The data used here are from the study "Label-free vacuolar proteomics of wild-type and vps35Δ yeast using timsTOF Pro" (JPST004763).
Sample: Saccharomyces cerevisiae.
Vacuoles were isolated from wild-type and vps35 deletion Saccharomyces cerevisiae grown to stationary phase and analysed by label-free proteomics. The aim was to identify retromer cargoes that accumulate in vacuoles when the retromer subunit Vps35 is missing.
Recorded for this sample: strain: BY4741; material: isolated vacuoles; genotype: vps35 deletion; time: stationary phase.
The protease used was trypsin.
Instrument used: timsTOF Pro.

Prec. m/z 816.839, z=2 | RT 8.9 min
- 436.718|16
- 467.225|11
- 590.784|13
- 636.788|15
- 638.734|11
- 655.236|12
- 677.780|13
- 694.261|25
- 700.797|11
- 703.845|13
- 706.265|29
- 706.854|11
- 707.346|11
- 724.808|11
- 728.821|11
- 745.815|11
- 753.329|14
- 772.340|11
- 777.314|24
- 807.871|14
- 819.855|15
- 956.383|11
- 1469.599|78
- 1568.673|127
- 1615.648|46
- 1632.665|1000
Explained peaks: {"y12": 1469.599, "b6": 706.265, "y11-H2O++": 677.780, "parent": 1632.665}
First choice: YPSNEDM(ox)VM(ox)C(cam)QVK
Assignment confidence: 0.60
Could also be: none
Observed mass: 1631.663 Da